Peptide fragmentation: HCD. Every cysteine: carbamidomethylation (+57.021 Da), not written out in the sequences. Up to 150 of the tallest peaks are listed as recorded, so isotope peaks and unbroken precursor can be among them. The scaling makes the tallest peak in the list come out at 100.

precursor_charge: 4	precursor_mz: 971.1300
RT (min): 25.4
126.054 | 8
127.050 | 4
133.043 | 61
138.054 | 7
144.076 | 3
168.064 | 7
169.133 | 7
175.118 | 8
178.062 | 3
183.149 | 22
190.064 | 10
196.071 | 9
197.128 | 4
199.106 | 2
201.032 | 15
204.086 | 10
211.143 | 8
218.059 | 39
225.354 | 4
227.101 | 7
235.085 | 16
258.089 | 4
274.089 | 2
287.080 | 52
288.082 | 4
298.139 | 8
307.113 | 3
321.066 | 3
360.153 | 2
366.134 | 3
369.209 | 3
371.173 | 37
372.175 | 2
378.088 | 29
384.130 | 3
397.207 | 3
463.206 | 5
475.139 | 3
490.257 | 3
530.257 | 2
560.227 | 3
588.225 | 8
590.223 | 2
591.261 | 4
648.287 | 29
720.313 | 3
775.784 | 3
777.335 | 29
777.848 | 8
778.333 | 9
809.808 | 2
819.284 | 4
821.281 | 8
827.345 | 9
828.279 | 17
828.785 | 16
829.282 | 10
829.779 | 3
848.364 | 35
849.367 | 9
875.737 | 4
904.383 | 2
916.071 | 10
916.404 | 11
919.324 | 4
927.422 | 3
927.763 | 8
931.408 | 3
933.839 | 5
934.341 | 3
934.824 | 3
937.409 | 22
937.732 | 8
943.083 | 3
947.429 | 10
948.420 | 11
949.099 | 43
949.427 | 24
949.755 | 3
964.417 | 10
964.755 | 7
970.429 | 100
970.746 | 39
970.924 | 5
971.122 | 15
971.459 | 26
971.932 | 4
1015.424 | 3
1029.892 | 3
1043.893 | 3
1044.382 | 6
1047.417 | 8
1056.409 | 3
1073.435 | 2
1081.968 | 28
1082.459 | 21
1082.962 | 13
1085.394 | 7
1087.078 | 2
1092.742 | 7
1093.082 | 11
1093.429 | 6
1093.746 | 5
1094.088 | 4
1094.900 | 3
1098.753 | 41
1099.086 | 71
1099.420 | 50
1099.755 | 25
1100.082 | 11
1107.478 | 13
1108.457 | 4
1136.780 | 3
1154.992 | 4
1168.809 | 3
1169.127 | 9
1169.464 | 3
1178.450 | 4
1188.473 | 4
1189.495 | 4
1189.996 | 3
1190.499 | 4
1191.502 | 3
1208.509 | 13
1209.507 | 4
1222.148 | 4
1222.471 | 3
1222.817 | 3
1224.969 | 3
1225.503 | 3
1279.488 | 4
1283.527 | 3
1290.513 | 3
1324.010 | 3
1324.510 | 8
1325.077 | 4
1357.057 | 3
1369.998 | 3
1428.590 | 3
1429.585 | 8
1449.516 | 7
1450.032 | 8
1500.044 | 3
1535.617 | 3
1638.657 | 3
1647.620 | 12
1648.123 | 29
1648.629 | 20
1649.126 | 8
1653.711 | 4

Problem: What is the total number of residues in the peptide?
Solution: 32 residues in total.

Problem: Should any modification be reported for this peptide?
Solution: Nope.

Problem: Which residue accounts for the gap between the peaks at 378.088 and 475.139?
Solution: Gap: 97.051 | Match: proline (P) | Residue mass: 97.053

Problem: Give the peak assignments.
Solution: Imm-C(cam) at 133.043, y1 at 175.118, a2 at 190.064, b2 at 218.059, int. PEA at 298.139, int. CPI at 371.173, int. CPI+i at 372.175, b3 at 378.088, int. PEAV at 397.207, y3 at 463.206, b4 at 475.139, a5 at 560.227, b5 at 588.225, y4 at 591.261, y5 at 648.287, y6 at 777.335, y6+i at 778.333, y14(2+) at 827.345, y7 at 848.364, y7+i at 849.367, y8 at 947.429, prec(4+) at 971.122, y17-NH3(2+) at 1047.417, y27(3+) at 1098.753, y27(3+)+i at 1099.086, y27(3+)+2i at 1099.420, y27(3+)+3i at 1099.755, y9 at 1107.478, y29(3+) at 1168.809, y19(2+) at 1188.473, y10 at 1208.509, y10+i at 1209.507, y30(3+) at 1222.148, y12 at 1428.590, y23(2+) at 1449.516, y27(2+) at 1647.620, y27(2+)+i at 1648.123, y27(2+)+2i at 1648.629, y27(2+)+3i at 1649.126, y14 at 1653.711

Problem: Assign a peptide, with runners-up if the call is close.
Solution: GCCPIPEAVCCSDHQHCCPQGYTCVAEGQCQR (0.99)